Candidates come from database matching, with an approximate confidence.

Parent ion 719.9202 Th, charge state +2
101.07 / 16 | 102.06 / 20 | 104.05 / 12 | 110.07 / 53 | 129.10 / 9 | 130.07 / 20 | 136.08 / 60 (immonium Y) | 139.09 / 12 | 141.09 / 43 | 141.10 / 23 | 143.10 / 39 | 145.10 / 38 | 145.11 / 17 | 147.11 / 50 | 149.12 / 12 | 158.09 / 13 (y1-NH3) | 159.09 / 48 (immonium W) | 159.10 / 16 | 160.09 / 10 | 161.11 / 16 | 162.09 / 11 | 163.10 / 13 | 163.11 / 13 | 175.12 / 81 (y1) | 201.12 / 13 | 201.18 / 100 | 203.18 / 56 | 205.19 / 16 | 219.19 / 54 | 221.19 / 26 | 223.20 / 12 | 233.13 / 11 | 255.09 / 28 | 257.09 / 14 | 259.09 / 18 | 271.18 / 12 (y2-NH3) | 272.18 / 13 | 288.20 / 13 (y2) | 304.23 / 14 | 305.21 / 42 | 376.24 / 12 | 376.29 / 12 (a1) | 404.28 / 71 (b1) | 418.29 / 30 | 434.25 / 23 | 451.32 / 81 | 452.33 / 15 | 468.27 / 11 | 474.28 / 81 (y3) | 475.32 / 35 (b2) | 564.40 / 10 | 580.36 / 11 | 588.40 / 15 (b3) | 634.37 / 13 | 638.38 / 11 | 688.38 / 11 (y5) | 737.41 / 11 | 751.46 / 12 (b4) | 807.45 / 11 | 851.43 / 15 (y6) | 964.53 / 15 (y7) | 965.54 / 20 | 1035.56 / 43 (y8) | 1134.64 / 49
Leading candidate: (itraq8)-VALYVDWIR (0.99)
Formula: C62[13C]7H107N16[15N]O16; Mass error: -2.0 ppm; Intensity explained: 31%; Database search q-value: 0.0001; Species: Homo sapiens; Observed mass: 1437.826 Da; Residues the ladder does not order: V5-D6

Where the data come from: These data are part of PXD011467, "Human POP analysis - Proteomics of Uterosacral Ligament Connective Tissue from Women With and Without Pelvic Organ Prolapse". Species: Homo sapiens. Experimental condition: material: uterosacral ligament connective tissue. Digestion of the proteins employed trypsin. Which instrument? Q Exactive.